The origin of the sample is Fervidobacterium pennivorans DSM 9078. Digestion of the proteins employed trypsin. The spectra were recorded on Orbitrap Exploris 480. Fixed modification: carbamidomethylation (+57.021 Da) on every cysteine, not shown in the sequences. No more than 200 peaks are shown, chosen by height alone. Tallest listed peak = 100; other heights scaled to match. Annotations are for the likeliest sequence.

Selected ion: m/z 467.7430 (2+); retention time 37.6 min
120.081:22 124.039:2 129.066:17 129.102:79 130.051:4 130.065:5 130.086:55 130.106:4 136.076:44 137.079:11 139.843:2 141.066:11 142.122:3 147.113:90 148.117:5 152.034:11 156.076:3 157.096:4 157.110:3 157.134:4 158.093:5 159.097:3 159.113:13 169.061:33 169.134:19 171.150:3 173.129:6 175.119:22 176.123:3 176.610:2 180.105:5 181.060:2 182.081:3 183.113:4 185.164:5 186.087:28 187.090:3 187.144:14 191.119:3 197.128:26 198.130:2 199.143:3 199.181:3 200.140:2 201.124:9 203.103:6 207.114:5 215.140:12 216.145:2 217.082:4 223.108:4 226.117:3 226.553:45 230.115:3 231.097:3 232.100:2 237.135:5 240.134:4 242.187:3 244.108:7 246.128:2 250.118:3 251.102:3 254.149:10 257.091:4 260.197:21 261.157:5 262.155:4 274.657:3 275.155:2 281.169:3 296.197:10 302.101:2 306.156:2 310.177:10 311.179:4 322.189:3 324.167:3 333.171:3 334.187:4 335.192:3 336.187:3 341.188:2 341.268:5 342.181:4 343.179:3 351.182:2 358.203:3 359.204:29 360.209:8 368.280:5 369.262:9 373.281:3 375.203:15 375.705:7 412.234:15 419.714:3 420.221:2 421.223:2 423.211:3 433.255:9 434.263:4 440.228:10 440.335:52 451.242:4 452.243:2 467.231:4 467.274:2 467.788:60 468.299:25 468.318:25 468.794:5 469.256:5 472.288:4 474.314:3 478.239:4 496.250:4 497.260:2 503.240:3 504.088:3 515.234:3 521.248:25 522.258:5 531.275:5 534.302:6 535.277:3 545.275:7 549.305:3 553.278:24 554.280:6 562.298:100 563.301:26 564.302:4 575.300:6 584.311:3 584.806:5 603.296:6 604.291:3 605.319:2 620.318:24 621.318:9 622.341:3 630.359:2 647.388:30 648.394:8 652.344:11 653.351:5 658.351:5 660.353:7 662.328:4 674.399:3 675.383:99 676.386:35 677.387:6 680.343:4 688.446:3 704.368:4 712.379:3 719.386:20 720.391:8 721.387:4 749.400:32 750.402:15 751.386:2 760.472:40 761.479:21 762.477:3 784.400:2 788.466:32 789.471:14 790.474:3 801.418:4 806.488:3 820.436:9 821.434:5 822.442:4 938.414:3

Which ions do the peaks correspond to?
147.113 y1, 310.177 y2, 496.250 y3, 553.278 y4, 652.344 y5, 749.400 y6, 375.203 y6 2+, 186.087 b2, 129.102 y1-H2O, 130.086 y1-NH3, 169.061 b2-NH3, 158.093 a2, 254.149 internal PVG, 343.179 internal VGW, 440.228 internal PVGW, 603.296 internal PVGWY, 136.076 immonium Y, 137.079 immonium Y M+1, 148.117 y1 M+1, 187.090 b2 M+1, 311.179 y2 M+1, 375.705 y6 2+ M+1, 554.280 y4 M+1, 653.351 y5 M+1, 750.402 y6 M+1

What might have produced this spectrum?
GQPVGWYK (99%)

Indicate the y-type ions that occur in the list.
y1, y2, y3, y4, y5 and y6.

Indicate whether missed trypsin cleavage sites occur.
There are none.

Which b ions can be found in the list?
b2.

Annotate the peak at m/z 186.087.
m/z 186.087 corresponds to b2, i.e. the first 2 residues (GQ), charge 1+.